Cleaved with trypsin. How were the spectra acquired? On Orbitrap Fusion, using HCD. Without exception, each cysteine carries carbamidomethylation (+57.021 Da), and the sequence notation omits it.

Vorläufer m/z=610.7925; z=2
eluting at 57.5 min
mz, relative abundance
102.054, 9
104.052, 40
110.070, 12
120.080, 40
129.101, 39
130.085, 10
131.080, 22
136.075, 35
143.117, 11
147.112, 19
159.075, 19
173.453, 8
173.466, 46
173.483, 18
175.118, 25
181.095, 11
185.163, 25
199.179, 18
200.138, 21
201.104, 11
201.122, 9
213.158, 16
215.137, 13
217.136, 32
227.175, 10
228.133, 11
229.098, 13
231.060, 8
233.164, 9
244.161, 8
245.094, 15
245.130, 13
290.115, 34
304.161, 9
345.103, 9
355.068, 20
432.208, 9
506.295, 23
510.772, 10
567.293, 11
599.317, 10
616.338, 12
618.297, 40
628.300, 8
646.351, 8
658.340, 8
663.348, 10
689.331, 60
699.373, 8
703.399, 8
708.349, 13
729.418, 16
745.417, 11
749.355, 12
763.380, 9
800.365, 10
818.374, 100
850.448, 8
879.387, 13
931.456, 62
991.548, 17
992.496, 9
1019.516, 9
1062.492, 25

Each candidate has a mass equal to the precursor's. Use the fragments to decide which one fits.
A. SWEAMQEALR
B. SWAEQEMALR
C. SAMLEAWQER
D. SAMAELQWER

SAMLEAWQER, candidate C. Looking at matched b and y ions, we get 2 for A, 1 for B, 9 for C and 7 for D.

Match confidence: very strong, 99%
Annotation: 102.054 is E immonium, 104.052 is M immonium, 131.080 is a2, 159.075 is b2, 175.118 is y1, 290.115 is b3, 304.161 is y2, 618.297 is y4, 689.331 is y5, 800.365 is y6-H2O, 818.374 is y6, 931.456 is y7, 1062.492 is y8